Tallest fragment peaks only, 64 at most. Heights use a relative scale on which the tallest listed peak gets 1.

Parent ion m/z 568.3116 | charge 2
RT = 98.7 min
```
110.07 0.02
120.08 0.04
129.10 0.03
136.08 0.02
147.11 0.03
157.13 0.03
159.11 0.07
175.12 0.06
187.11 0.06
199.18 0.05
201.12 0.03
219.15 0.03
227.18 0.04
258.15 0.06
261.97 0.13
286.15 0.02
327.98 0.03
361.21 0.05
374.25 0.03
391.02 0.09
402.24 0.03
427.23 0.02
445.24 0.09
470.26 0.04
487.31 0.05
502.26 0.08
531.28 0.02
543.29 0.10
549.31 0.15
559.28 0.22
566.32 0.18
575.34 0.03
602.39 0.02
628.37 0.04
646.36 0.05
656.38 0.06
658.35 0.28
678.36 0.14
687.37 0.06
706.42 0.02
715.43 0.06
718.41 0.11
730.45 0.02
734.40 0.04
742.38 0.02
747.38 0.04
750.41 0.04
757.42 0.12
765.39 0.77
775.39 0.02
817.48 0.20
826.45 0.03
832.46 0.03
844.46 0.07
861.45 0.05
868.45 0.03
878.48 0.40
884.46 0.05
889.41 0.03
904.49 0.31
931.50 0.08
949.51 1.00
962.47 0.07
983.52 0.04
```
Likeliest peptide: SVALSEFVQR (99%)
Theoretical neutral mass: 1134.6033 Da
Mass error: +4.7 ppm
Bond coverage: 7 of 9
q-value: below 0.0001
Protein: Putative ribosome biogenesis protein nep1 (TGRH88_053100, A0A7J6JXD0)
Protein positions: 168-177
Protein's organism: Toxoplasma gondii
Precursor neutral mass: 1134.609 Da
Residues whose order the peaks leave open: S1-V2, V8-Q9
Peak annotations:
175.12,y_1 +R
402.24,y_3 +VQ
549.31,y_4 +F
678.36,y_5 +E
765.39,y_6 +S
878.48,y_7 +L
949.51,y_8 +A
187.11,b_2 +SV
258.15,b_3 +A
286.15,y_2-NH3
747.38,y_6-H2O
861.45,y_7-NH3
931.50,y_8-H2O
159.11,a_2
201.12,int(LS)
120.08,imm F

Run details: Species listed for the study: Homo sapiens and Toxoplasma gondii RH. Recorded for this sample: strain: RH AP2XII-1 mAID / AP2XI-2 mAID; material: infected human foreskin fibroblast cells; genotype: AP2XII-1 and AP2XI-2 conditional double knockdown (auxin-inducible degron); treatment: indole-3-acetic acid (AP2 depletion); time: 48 h; medium: DMEM with 10% fetal bovine serum. The protease here was trypsin. The data come from Q Exactive HF.